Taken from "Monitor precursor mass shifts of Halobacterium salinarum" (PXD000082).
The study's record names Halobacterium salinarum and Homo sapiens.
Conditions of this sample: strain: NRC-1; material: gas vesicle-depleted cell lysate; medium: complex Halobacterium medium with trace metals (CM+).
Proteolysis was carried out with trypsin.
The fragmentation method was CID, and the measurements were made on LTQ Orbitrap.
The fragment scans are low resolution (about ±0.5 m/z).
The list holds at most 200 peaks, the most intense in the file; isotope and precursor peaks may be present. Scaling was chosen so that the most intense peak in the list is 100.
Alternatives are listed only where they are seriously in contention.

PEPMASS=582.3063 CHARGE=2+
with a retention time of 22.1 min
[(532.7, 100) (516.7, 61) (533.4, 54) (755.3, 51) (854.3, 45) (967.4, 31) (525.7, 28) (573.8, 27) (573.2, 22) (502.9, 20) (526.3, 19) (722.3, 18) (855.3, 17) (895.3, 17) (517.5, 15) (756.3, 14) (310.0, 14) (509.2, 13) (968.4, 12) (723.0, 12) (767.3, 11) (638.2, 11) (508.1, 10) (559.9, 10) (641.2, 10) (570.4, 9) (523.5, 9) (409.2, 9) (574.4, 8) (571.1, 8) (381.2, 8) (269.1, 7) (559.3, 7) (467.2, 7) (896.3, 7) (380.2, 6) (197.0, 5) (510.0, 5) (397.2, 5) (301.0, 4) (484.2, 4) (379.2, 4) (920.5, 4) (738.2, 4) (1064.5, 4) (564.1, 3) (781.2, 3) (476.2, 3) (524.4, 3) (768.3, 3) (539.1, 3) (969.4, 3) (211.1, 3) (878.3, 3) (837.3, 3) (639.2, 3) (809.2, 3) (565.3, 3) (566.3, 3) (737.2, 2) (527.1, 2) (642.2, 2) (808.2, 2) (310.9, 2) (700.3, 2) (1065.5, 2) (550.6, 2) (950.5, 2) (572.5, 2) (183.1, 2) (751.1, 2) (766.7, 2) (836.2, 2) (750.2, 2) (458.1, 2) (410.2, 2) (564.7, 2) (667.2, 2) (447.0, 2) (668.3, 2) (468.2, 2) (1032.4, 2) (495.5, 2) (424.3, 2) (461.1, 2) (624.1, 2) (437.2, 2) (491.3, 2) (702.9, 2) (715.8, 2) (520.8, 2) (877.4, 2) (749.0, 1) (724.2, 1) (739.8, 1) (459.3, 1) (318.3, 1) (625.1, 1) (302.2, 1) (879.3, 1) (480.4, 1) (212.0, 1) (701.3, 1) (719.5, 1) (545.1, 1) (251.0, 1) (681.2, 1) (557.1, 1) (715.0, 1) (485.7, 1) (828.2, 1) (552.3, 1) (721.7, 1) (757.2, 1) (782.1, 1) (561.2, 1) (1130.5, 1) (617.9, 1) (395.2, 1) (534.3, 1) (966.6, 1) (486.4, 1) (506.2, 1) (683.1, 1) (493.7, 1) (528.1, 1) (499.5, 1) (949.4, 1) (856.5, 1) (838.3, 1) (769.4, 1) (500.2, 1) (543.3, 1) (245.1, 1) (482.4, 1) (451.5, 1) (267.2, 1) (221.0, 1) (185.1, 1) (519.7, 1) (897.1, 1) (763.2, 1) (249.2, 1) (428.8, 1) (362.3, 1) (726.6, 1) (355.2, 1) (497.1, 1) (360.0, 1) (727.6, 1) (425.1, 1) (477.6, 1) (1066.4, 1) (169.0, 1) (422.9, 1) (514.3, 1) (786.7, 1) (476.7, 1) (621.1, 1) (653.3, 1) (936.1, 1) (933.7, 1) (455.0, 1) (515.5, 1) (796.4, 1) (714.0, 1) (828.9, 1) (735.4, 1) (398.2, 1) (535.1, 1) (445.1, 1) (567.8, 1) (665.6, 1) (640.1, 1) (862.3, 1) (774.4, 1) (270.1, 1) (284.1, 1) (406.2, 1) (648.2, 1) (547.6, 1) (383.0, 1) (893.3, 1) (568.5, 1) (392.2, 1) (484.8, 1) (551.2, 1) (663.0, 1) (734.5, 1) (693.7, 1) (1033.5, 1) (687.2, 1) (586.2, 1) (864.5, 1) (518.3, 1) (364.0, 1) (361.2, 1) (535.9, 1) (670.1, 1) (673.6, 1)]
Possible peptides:
- VPIVNDEQHL, 0.99
Calculated mass: 1162.5982 Da | Mass error: -0.2 ppm | Explained intensity: 55% | Bond coverage: 9 of 9 | Protein match: Inosine-5'-monophosphate dehydrogenase (guaB, Q9HQU4) | Specificity: one end was not made by the enzyme
Peaks accounted for:
mz,ion
532.7,y9^2+
516.7,b9^2+
755.3,y6
854.3,y7
967.4,y8
573.2,parent-18^2+
526.3,y4
855.3,y7 13C
895.3,b8
756.3,y6 13C
310.0,b3
509.2,y4-17
968.4,y8 13C
767.3,b7
638.2,b6
641.2,y5
409.2,b4
381.2,a4
269.1,y2
896.3,b8 13C
380.2,y3-17
197.0,b2
397.2,y3
484.2,y8^2+
379.2,y3-18
738.2,y6-17
1064.5,y9
768.3,b7 13C
878.3,b8-17
837.3,y7-17
639.2,b6 13C
737.2,y6-18
527.1,y4 13C
642.2,y5 13C
1065.5,y9 13C
950.5,y8-17
410.2,b4 13C
879.3,b8-17 13C
838.3,y7-17 13C
398.2,y3 13C